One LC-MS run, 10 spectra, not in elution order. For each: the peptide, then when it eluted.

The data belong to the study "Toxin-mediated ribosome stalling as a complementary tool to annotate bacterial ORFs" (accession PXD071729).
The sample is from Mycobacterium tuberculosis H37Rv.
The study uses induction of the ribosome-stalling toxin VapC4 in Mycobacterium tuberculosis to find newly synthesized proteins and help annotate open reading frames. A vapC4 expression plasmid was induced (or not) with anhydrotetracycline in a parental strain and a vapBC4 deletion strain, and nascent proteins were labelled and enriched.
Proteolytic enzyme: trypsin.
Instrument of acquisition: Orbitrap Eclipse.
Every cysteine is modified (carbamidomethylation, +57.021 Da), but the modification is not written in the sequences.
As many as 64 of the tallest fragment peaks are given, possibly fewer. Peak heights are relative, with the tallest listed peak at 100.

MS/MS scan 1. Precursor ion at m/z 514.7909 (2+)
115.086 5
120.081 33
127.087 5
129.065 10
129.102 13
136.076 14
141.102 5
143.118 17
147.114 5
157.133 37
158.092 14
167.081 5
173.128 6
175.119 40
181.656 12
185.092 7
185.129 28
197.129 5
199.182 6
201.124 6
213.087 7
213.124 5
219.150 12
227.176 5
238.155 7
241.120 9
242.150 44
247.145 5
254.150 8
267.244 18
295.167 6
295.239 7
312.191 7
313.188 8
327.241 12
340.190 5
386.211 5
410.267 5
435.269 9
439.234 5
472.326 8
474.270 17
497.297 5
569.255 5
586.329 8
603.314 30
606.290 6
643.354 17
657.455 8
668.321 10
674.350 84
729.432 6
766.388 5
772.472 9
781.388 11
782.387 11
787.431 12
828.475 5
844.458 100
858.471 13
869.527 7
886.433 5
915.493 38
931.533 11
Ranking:
#1 LAGLAEAVER: very strong, 99%
Ions assigned:
115.086 5 none
120.081 33 none
127.087 5 none
129.065 10 AG internal
129.102 13 none
136.076 14 none
141.102 5 none
143.118 17 none
147.114 5 none
157.133 37 a2
158.092 14 y1-NH3
167.081 5 none
173.128 6 none
175.119 40 y1
181.656 12 none
185.092 7 none
185.129 28 b2
197.129 5 none
199.182 6 none
201.124 6 none
213.087 7 none
213.124 5 none
219.150 12 none
227.176 5 none
238.155 7 none
241.120 9 none
242.150 44 b3
247.145 5 none
254.150 8 none
267.244 18 none
295.167 6 none
295.239 7 none
312.191 7 none
313.188 8 AGLA internal
327.241 12 none
340.190 5 none
386.211 5 y3-NH3
410.267 5 none
435.269 9 none
439.234 5 none
472.326 8 none
474.270 17 y4
497.297 5 none
569.255 5 none
586.329 8 none
603.314 30 y5
606.290 6 none
643.354 17 none
657.455 8 none
668.321 10 none
674.350 84 y6
729.432 6 none
766.388 5 none
772.472 9 none
781.388 11 none
782.387 11 none
787.431 12 y7
828.475 5 none
844.458 100 y8
858.471 13 none
869.527 7 none
886.433 5 none
915.493 38 y9
931.533 11 none
Eluted at 62.8 min

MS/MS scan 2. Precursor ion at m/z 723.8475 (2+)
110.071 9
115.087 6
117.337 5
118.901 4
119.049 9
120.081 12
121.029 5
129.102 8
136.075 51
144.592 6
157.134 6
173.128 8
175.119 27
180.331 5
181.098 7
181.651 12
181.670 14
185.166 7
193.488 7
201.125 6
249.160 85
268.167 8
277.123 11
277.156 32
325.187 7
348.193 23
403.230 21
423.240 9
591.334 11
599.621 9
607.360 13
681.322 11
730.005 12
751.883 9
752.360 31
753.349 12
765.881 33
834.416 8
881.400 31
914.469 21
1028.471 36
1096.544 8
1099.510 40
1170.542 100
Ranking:
#1 YIAAFEAYDIDR: very strong, 99%
Ions assigned:
110.071 9 none
115.087 6 none
117.337 5 none
118.901 4 none
119.049 9 none
120.081 12 imm F
121.029 5 none
129.102 8 none
136.075 51 imm Y
144.592 6 none
157.134 6 none
173.128 8 none
175.119 27 y1
180.331 5 none
181.098 7 none
181.651 12 none
181.670 14 none
185.166 7 none
193.488 7 none
201.125 6 none
249.160 85 a2
268.167 8 none
277.123 11 none
277.156 32 b2
325.187 7 none
348.193 23 b3
403.230 21 y3
423.240 9 none
591.334 11 none
599.621 9 none
607.360 13 none
681.322 11 y5
730.005 12 none
751.883 9 none
752.360 31 y6
753.349 12 none
765.881 33 none
834.416 8 none
881.400 31 y7
914.469 21 none
1028.471 36 y8
1096.544 8 none
1099.510 40 y9
1170.542 100 y10
Eluted at 89.2 min

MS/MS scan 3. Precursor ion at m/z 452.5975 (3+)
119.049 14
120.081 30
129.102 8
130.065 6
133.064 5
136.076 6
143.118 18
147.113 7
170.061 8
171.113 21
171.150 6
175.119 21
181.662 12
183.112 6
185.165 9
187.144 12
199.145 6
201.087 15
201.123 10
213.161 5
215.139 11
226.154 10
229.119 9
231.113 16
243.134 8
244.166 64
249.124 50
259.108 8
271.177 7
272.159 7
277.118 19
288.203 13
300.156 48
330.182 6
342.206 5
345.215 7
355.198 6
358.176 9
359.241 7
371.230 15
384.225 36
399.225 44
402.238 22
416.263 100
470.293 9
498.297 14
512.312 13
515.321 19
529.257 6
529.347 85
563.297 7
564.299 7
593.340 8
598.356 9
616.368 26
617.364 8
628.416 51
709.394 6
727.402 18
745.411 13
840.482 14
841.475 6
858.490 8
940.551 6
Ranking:
#1 VAEVVLETLGTPK: very strong, 99%
Ions assigned:
119.049 14 none
120.081 30 none
129.102 8 y1-H2O
130.065 6 none
133.064 5 none
136.076 6 none
143.118 18 a2
147.113 7 y1
170.061 8 none
171.113 21 b2
171.150 6 none
175.119 21 none
181.662 12 none
183.112 6 none
185.165 9 none
187.144 12 none
199.145 6 none
201.087 15 none
201.123 10 none
213.161 5 none
215.139 11 none
226.154 10 y2-H2O
229.119 9 none
231.113 16 none
243.134 8 none
244.166 64 y2
249.124 50 none
259.108 8 none
271.177 7 none
272.159 7 a3
277.118 19 none
288.203 13 none
300.156 48 b3
330.182 6 none
342.206 5 VLE internal
345.215 7 y3
355.198 6 none
358.176 9 none
359.241 7 none
371.230 15 a4
384.225 36 y4-H2O
399.225 44 b4
402.238 22 y4
416.263 100 none
470.293 9 none
498.297 14 b5
512.312 13 none
515.321 19 y5
529.257 6 none
529.347 85 none
563.297 7 none
564.299 7 none
593.340 8 y11 2+
598.356 9 y6-H2O
616.368 26 y6
617.364 8 none
628.416 51 none
709.394 6 none
727.402 18 y7-H2O
745.411 13 y7
840.482 14 y8-H2O
841.475 6 b8
858.490 8 y8
940.551 6 none
Likely also present: EFVLGALR/2 at m/z 452.77, with y1 175.119, b2 277.118, y2 288.203, y3 359.241, y4 416.263, y5 529.347, y6 628.416
Eluted at 86.2 min

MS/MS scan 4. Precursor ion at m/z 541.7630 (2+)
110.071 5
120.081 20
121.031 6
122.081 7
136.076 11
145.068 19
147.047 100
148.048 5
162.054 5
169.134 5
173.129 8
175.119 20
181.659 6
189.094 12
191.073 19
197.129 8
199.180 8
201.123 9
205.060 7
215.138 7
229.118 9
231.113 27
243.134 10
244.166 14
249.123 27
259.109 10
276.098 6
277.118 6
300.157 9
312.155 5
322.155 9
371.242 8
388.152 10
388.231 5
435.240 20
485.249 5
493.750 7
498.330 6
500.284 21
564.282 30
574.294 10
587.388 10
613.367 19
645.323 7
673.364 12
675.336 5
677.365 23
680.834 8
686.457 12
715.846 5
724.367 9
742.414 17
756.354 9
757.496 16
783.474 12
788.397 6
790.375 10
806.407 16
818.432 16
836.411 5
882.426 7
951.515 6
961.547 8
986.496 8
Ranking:
#1 EFELELM[Oxidation]R: very strong, 99%
Ions assigned:
110.071 5 none
120.081 20 imm F
121.031 6 none
122.081 7 none
136.076 11 none
145.068 19 none
147.047 100 none
148.048 5 none
162.054 5 none
169.134 5 none
173.129 8 none
175.119 20 y1
181.659 6 none
189.094 12 none
191.073 19 none
197.129 8 none
199.180 8 none
201.123 9 none
205.060 7 none
215.138 7 none
229.118 9 none
231.113 27 none
243.134 10 none
244.166 14 none
249.123 27 a2
259.109 10 b2-H2O
276.098 6 none
277.118 6 b2
300.157 9 none
312.155 5 none
322.155 9 y2
371.242 8 y3-CH4SO
388.152 10 b3-H2O
388.231 5 none
435.240 20 y3
485.249 5 none
493.750 7 none
498.330 6 none
500.284 21 y4-CH4SO
564.282 30 y4
574.294 10 none
587.388 10 none
613.367 19 y5-CH4SO
645.323 7 none
673.364 12 none
675.336 5 none
677.365 23 y5
680.834 8 none
686.457 12 none
715.846 5 none
724.367 9 none
742.414 17 y6-CH4SO
756.354 9 none
757.496 16 none
783.474 12 none
788.397 6 y6-H2O
790.375 10 none
806.407 16 y6
818.432 16 none
836.411 5 none
882.426 7 none
951.515 6 none
961.547 8 none
986.496 8 none
Eluted at 78.5 min

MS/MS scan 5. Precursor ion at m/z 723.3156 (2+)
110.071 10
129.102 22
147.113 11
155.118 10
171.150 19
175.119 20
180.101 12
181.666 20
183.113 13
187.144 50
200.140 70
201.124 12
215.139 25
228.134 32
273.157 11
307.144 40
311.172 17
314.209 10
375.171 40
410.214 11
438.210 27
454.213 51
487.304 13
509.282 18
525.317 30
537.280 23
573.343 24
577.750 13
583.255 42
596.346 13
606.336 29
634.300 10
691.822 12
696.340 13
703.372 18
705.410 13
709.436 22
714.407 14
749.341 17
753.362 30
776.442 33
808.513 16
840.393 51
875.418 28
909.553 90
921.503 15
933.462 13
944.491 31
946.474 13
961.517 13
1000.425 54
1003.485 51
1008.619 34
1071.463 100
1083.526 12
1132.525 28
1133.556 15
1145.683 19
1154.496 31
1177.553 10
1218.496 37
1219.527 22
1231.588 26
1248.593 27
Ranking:
#1 NLM[Oxidation]ACSGIEFCK: very strong, 99%
Ions assigned:
110.071 10 none
129.102 22 y1-H2O
147.113 11 y1
155.118 10 none
171.150 19 none
175.119 20 none
180.101 12 none
181.666 20 none
183.113 13 none
187.144 50 none
200.140 70 a2
201.124 12 none
215.139 25 none
228.134 32 b2
273.157 11 none
307.144 40 y2
311.172 17 b3-CH4SO
314.209 10 none
375.171 40 b3
410.214 11 none
438.210 27 none
454.213 51 y3
487.304 13 none
509.282 18 none
525.317 30 none
537.280 23 none
573.343 24 none
577.750 13 none
583.255 42 y4
596.346 13 none
606.336 29 none
634.300 10 none
691.822 12 none
696.340 13 y5
703.372 18 none
705.410 13 none
709.436 22 none
714.407 14 none
749.341 17 none
753.362 30 y6
776.442 33 none
808.513 16 none
840.393 51 y7
875.418 28 none
909.553 90 none
921.503 15 none
933.462 13 none
944.491 31 none
946.474 13 none
961.517 13 none
1000.425 54 y8
1003.485 51 none
1008.619 34 none
1071.463 100 y9
1083.526 12 none
1132.525 28 none
1133.556 15 none
1145.683 19 none
1154.496 31 y10-CH4SO
1177.553 10 none
1218.496 37 y10
1219.527 22 none
1231.588 26 none
1248.593 27 none
Eluted at 65.9 min

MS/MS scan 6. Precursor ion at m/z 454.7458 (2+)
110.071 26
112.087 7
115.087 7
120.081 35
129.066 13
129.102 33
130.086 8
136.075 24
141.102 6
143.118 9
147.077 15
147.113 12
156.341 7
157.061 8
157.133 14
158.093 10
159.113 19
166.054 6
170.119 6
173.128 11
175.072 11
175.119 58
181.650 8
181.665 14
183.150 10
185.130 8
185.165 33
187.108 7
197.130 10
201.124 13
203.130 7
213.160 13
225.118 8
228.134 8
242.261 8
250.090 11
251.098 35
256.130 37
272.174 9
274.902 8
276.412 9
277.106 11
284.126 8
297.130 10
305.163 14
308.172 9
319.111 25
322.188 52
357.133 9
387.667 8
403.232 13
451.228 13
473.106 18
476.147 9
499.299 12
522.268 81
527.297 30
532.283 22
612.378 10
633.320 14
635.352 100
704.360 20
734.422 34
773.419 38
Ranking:
#1 SSVLAEFR: very strong, 99%
Ions assigned:
110.071 26 none
112.087 7 imm R-NH3
115.087 7 none
120.081 35 imm F
129.066 13 none
129.102 33 none
130.086 8 none
136.075 24 none
141.102 6 none
143.118 9 none
147.077 15 a2
147.113 12 none
156.341 7 none
157.061 8 b2-H2O
157.133 14 LA-CO internal
158.093 10 y1-NH3
159.113 19 SV-CO internal
166.054 6 none
170.119 6 none
173.128 11 none
175.072 11 b2
175.119 58 y1
181.650 8 none
181.665 14 none
183.150 10 none
185.130 8 LA internal
185.165 33 VL-CO internal
187.108 7 SV internal
197.130 10 none
201.124 13 none
203.130 7 none
213.160 13 VL internal
225.118 8 none
228.134 8 none
242.261 8 none
250.090 11 none
251.098 35 none
256.130 37 b3-H2O
272.174 9 none
274.902 8 none
276.412 9 none
277.106 11 none
284.126 8 none
297.130 10 none
305.163 14 y2-NH3
308.172 9 none
319.111 25 none
322.188 52 y2
357.133 9 none
387.667 8 none
403.232 13 none
451.228 13 y3
473.106 18 none
476.147 9 none
499.299 12 none
522.268 81 y4
527.297 30 none
532.283 22 none
612.378 10 none
633.320 14 none
635.352 100 y5
704.360 20 none
734.422 34 y6
773.419 38 none
Eluted at 70.1 min

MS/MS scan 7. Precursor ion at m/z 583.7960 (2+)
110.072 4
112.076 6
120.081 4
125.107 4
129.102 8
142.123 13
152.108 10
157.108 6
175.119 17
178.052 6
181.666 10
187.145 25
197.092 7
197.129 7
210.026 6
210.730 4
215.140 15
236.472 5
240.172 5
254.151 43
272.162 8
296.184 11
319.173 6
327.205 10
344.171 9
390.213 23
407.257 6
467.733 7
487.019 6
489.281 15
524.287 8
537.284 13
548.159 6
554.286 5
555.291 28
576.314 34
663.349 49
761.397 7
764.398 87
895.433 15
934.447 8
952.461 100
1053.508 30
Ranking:
#1 LTGMTSSVASGR: very strong, 99%
Ions assigned:
110.072 4 none
112.076 6 none
120.081 4 none
125.107 4 none
129.102 8 none
142.123 13 none
152.108 10 none
157.108 6 y1-H2O
175.119 17 y1
178.052 6 none
181.666 10 none
187.145 25 a2
197.092 7 none
197.129 7 b2-H2O
210.026 6 none
210.730 4 none
215.140 15 b2
236.472 5 none
240.172 5 none
254.151 43 b3-H2O
272.162 8 b3
296.184 11 none
319.173 6 y3
327.205 10 none
344.171 9 none
390.213 23 y4
407.257 6 none
467.733 7 y10-H2O 2+
487.019 6 none
489.281 15 y5
524.287 8 none
537.284 13 none
548.159 6 none
554.286 5 none
555.291 28 none
576.314 34 y6
663.349 49 y7
761.397 7 none
764.398 87 y8
895.433 15 y9
934.447 8 y10-H2O
952.461 100 y10
1053.508 30 y11
Eluted at 42.8 min

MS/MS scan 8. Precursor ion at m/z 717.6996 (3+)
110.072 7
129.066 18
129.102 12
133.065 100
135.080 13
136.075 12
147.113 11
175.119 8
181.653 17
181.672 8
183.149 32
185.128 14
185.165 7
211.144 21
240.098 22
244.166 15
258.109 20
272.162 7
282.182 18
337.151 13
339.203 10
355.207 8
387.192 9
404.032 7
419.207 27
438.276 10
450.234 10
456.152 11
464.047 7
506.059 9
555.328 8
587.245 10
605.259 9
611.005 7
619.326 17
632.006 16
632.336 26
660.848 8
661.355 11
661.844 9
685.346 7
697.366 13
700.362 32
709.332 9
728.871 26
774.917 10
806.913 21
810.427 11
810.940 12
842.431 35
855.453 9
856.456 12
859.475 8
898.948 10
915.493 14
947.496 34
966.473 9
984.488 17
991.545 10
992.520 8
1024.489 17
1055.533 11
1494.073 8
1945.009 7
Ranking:
#1 EQPLAGVSGASVAEHVTVPM[Oxidation]R: very strong, 99%
Ions assigned:
110.072 7 imm H
129.066 18 none
129.102 12 none
133.065 100 none
135.080 13 none
136.075 12 none
147.113 11 none
175.119 8 y1
181.653 17 none
181.672 8 none
183.149 32 none
185.128 14 none
185.165 7 none
211.144 21 none
240.098 22 b2-H2O
244.166 15 none
258.109 20 b2
272.162 7 none
282.182 18 PLA internal
337.151 13 b3-H2O
339.203 10 QPL internal
355.207 8 y3-CH4SO
387.192 9 none
404.032 7 none
419.207 27 y3
438.276 10 none
450.234 10 b4-H2O
456.152 11 none
464.047 7 none
506.059 9 none
555.328 8 y5-CH4SO
587.245 10 none
605.259 9 none
611.005 7 none
619.326 17 y5
632.006 16 y19 3+
632.336 26 y19 3+ 13C
660.848 8 none
661.355 11 none
661.844 9 none
685.346 7 y13 2+
697.366 13 none
700.362 32 none
709.332 9 none
728.871 26 y14 2+
774.917 10 y16-CH4SO 2+
806.913 21 y16 2+
810.427 11 y17-CH4SO 2+
810.940 12 none
842.431 35 y17 2+
855.453 9 y7
856.456 12 none
859.475 8 none
898.948 10 none
915.493 14 y19-CH4SO 2+
947.496 34 y19 2+
966.473 9 y8-H2O
984.488 17 y8
991.545 10 none
992.520 8 none
1024.489 17 none
1055.533 11 y9
1494.073 8 none
1945.009 7 none
Eluted at 76.0 min

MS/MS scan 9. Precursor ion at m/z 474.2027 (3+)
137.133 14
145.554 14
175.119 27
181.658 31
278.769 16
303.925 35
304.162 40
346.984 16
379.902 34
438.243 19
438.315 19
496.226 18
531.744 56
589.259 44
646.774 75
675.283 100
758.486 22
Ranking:
#1 AGDDAERSDAEER: very strong, 99%
Ions assigned:
137.133 14 none
145.554 14 none
175.119 27 y1
181.658 31 none
278.769 16 none
303.925 35 none
304.162 40 y2
346.984 16 none
379.902 34 none
438.243 19 none
438.315 19 none
496.226 18 y8 2+
531.744 56 y9 2+
589.259 44 y10 2+
646.774 75 y11 2+
675.283 100 y12 2+
758.486 22 none
Eluted at 18.1 min

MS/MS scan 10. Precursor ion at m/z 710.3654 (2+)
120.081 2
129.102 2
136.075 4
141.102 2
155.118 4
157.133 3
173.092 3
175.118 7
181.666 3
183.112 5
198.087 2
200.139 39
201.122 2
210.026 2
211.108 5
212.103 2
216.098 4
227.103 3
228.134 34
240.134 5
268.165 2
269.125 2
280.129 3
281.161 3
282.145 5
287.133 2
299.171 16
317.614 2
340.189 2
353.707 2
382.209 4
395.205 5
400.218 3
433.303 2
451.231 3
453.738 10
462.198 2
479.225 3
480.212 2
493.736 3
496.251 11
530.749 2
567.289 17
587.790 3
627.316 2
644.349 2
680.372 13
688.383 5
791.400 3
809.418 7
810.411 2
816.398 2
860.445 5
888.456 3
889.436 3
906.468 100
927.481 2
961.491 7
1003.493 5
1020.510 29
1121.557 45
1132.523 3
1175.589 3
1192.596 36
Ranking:
#1 NLATNPEIATGYR: very strong, 99%
Ions assigned:
120.081 2 none
129.102 2 none
136.075 4 imm Y
141.102 2 none
155.118 4 none
157.133 3 none
173.092 3 AT internal
175.118 7 y1
181.666 3 none
183.112 5 none
198.087 2 TN-H2O internal
200.139 39 a2
201.122 2 none
210.026 2 none
211.108 5 b2-NH3
212.103 2 NP internal
216.098 4 TN internal
227.103 3 PE internal
228.134 34 b2
240.134 5 none
268.165 2 none
269.125 2 ATN-H2O internal
280.129 3 none
281.161 3 b3-H2O
282.145 5 b3-NH3
287.133 2 ATN internal
299.171 16 b3
317.614 2 none
340.189 2 PEI internal
353.707 2 none
382.209 4 b4-H2O
395.205 5 y3
400.218 3 b4
433.303 2 none
451.231 3 none
453.738 10 y8 2+
462.198 2 none
479.225 3 y4-NH3
480.212 2 none
493.736 3 none
496.251 11 y4
530.749 2 none
567.289 17 y5
587.790 3 none
627.316 2 none
644.349 2 none
680.372 13 y6
688.383 5 none
791.400 3 y7-H2O
809.418 7 y7
810.411 2 none
816.398 2 none
860.445 5 none
888.456 3 y8-H2O
889.436 3 y8-NH3
906.468 100 y8
927.481 2 none
961.491 7 none
1003.493 5 y9-NH3
1020.510 29 y9
1121.557 45 y10
1132.523 3 none
1175.589 3 none
1192.596 36 y11
Eluted at 62.3 min